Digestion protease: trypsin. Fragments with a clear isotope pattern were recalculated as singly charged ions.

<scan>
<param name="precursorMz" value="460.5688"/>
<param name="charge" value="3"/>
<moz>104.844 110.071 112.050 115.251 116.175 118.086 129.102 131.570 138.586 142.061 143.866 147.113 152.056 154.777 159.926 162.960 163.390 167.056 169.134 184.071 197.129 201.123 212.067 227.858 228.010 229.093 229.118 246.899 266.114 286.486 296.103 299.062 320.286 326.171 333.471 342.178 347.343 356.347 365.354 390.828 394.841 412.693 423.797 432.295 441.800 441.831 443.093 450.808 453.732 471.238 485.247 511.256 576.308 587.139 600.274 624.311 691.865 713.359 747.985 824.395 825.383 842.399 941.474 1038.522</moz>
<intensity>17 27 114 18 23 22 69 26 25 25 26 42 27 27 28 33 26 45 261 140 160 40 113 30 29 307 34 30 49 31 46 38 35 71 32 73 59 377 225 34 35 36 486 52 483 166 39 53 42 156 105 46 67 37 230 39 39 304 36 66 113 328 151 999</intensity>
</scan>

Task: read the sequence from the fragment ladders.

The precursor is at m/z 460.5688, its charge is 3+, and its neutral mass is 1378.685 Da.

In the y series, reading runs from the C-terminus and begins at water plus a proton (19.018):
y1 147.113: +128.095 = K
y(n) 485.247: +338.134 = residues left unassigned
y(n) 600.274: +115.027 = D
y(n) 713.359: +113.085 = L/I
y(n) 842.399: +129.040 = E
y(n) 941.474: +99.075 = V
y(n) 1038.522: +97.048 = P
From the final y ion to the full peptide (MH+): 341.17 = residues left unassigned

b series (read from the N-terminus; start 1.007, a proton):
b2 229.093: +228.086 = a gap that fits M + P, or N + N (order open)
b3 342.178: +113.085 = L/I

The steps fix [228.086 Da]LPVELD[338.134 Da]K, where a mass stands for residues that they leave open. L = Leu or Ile.

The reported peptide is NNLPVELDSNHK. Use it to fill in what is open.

228.086 Da is NN, whose residues add up to 228.086.
338.134 Da is SNH, whose residues add up to 338.134.
Peptide mass: 1378.684 Da (calculated).

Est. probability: 99%
Peak identities:
* 147.113 = y1
* 485.247 = y4
* 600.274 = y5
* 713.359 = y6
* 842.399 = y7
* 941.474 = y8
* 471.238 = y8^2
* 1038.522 = y9
* 576.308 = y10^2
* 229.093 = b2
* 342.178 = b3
* 129.102 = y1-H2O
* 824.395 = y7-H2O
* 511.256 = y9-NH3^2
* 212.067 = b2-NH3
* 169.134 = int(PV-CO)
* 197.129 = int(PV)
* 201.123 = int(VE-CO)
* 229.118 = int(VE)
* 326.171 = int(PVE)
* 110.071 = imm H